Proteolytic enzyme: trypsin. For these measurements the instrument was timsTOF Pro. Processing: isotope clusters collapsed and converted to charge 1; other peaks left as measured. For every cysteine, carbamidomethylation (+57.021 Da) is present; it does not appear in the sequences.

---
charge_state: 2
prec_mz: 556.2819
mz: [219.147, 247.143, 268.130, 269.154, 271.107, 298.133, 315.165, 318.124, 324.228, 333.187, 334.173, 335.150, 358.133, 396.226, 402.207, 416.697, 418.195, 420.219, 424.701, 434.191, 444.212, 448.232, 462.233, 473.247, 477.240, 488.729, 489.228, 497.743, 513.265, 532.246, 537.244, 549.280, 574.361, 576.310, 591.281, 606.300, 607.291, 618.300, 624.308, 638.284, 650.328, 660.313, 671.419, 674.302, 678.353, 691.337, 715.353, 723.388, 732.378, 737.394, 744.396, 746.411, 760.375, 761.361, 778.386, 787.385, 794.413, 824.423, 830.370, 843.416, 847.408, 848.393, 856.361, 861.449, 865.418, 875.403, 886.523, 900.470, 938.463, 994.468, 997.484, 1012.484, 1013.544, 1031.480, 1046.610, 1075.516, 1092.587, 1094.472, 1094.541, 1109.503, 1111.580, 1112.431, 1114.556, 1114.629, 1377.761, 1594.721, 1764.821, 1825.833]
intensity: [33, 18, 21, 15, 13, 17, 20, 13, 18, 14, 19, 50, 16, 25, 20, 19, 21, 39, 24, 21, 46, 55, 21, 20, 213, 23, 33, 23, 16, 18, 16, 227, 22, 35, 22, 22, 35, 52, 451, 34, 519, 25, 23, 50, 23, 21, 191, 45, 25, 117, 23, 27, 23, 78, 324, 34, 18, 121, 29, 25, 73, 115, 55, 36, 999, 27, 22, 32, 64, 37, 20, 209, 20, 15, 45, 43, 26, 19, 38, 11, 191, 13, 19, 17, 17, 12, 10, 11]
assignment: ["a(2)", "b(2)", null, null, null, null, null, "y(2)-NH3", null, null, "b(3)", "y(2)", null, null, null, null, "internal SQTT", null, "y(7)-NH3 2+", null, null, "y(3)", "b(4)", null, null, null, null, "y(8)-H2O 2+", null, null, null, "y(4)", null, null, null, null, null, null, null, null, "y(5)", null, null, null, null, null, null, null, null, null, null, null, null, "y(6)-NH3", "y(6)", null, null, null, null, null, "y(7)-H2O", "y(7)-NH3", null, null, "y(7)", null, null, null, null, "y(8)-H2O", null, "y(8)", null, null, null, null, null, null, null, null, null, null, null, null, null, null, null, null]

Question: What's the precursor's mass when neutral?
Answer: 1110.549 Da, found by subtracting 1.00728 from the m/z and multiplying the difference by 2.

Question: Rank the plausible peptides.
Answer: VFSQTTICR
Confidence: 99%